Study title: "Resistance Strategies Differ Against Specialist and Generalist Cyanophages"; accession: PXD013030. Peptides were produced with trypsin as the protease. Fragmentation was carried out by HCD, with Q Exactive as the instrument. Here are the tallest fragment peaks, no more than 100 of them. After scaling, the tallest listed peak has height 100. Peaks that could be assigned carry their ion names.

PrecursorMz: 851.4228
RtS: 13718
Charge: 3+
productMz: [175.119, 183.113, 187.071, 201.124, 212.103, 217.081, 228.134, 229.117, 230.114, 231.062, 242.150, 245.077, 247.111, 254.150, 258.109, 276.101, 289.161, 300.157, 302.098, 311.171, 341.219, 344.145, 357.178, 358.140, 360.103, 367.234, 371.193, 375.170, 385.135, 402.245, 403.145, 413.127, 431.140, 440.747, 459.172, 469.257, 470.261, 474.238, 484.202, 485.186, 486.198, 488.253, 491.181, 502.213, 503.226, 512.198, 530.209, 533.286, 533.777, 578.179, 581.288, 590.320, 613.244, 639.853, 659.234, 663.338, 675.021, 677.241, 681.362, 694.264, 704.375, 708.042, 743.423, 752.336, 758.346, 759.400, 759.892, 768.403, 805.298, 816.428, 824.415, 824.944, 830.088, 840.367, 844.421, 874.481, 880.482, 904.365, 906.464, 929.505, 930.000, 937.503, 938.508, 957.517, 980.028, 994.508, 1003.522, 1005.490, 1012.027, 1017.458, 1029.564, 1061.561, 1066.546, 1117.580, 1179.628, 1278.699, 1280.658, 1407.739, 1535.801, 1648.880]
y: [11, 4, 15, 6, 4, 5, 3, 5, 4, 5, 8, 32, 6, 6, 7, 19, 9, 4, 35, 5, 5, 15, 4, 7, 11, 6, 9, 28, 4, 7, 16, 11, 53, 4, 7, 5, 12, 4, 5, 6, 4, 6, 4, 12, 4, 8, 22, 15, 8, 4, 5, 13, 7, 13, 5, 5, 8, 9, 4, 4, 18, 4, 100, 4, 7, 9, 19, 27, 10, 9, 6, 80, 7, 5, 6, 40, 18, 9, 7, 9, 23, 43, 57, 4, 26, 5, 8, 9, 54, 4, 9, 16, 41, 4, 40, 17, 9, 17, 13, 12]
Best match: no peptide assigned
Precursor neutral mass: 2551.247 Da